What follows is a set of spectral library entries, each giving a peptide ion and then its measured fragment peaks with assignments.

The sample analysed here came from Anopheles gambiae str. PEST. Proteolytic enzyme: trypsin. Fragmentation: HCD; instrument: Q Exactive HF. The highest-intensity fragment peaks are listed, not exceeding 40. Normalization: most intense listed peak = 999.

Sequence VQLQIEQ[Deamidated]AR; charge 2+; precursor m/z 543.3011
<peaks>
85.042 (153)
85.078 (175)
86.097 (288) <imm L/I>
87.094 (494)
101.071 (81) <imm Q>
103.052 (89)
103.065 (68)
104.053 (69)
113.063 (204)
117.103 (423)
121.078 (133)
129.103 (69)
131.083 (77)
131.096 (222)
136.075 (63)
137.073 (999)
149.107 (114)
175.119 (165) <y_1>
179.107 (98)
194.081 (68)
197.128 (75)
204.767 (95)
211.107 (265) <b_2-17>
219.076 (70)
228.134 (598) <b_2>
237.139 (345)
242.149 (135) <int QL>
246.156 (216) <y_2>
304.346 (75)
323.185 (84)
353.181 (82)
375.197 (104) <y_3>
504.242 (186) <y_4>
617.325 (229) <y_5>
727.373 (70) <y_6-18>
728.359 (117) <y_6-17>
745.385 (293) <y_6>
820.394 (127)
858.468 (729) <y_7>
969.493 (85) <y_8-17>
</peaks>
P(correct): 99%